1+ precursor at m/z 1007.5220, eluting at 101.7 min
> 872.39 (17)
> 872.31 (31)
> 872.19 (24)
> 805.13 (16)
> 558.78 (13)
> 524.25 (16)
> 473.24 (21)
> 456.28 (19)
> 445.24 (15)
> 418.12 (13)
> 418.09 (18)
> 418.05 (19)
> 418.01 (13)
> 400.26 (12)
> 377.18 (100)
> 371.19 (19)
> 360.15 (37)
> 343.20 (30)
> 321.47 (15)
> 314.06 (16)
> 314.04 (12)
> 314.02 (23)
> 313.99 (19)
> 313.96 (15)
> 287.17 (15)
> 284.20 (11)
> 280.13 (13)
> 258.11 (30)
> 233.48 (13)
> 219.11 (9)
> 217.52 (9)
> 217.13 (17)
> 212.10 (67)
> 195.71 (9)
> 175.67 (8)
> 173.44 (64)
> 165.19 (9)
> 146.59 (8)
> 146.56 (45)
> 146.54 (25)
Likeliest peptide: AEGLLFPNF
Confidence: 0.99
Chemical formula: C49H70N10O13
Theoretical neutral mass: 1006.5124 Da
Mass error: +2.3 ppm
Cleavages seen: 5 of 8
Protein match: N-acetylgalactosamine-6-sulfatase (GALNS, P34059)
Species: Homo sapiens
Observed mass: 1006.515 Da
Residues the ladder does not order: A1-G3, N8-F9
Marked peaks:
ion	m/z
y2	280.13
y3	377.18
y4	524.25
b3	258.11
b4	371.19
a4	343.20
internal GLL	284.20

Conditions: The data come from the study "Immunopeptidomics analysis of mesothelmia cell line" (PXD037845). The sample analysed here came from Homo sapiens. Undigested sample; no protease applied. MS used: Orbitrap Fusion.